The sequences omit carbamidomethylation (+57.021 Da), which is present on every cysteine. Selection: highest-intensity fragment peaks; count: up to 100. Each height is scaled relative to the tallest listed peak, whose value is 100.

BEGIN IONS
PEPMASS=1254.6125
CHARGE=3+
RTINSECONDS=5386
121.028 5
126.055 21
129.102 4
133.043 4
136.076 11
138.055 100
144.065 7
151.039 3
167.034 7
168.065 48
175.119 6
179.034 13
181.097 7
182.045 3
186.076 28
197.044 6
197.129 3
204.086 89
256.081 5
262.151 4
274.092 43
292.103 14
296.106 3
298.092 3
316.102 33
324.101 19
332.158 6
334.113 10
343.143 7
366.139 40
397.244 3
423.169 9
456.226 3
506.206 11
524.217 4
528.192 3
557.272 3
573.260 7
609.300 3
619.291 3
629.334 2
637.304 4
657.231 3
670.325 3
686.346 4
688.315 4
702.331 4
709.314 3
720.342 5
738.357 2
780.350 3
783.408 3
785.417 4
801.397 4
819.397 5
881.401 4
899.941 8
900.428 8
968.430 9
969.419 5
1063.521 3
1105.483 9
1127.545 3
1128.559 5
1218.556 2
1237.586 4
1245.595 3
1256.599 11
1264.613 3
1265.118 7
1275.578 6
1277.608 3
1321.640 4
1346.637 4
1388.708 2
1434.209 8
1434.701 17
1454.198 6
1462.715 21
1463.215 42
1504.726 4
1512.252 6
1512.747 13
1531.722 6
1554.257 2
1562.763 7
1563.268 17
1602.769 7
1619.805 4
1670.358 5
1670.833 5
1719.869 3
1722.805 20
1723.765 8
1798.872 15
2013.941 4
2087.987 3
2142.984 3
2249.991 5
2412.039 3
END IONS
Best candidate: YCVTLTVGPELCLLQ(deam)SQPVAGQAGLHSTACTWSR [favoured, 65%]; or YCVTLTVGPELCLLQSQ(deam)PVAGQAGLHSTACTWSR [outside chance, 30%]
Observed mass: 3760.816 Da
What each peak is (top candidate): 133.043 is immonium C(cam); 136.076 is immonium Y; 175.119 is y1+; 262.151 is y2+; 296.106 is a2+; 324.101 is b2+; 423.169 is b3+; 506.206 is b4-H2O+; 524.217 is b4+; 619.291 is b5-H2O+; 637.304 is b5+; 709.314 is y5+; 720.342 is b6-H2O+; 738.357 is b6+; 780.350 is y6+; 819.397 is b7-H2O+; 881.401 is y7+; 899.941 is y17++; 968.430 is y8+; 1105.483 is y9+; 1128.559 is y21++; 1218.556 is y10+; 1256.599 is y23-NH3++; 1265.118 is y23++; 1275.578 is y11+; 1321.640 is y24++; 1346.637 is y12+; 1388.708 is b26-H2O++; 1434.701 is y26++; 1454.198 is y27-H2O++; 1463.215 is y27++; 1512.747 is y28++; 1531.722 is y14+; 1554.257 is y29-H2O++; 1563.268 is y29++; 1602.769 is y15+; 1619.805 is b14+; 1670.358 is y31++; 1719.869 is y32++; 1798.872 is y17+; 2013.941 is y19+; 2142.984 is y20+

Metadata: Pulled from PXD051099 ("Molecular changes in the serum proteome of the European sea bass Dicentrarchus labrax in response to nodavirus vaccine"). Source species: Dicentrarchus labrax. Experimental condition: material: blood serum. enzyme=trypsin. Data were collected on Orbitrap Exploris 480.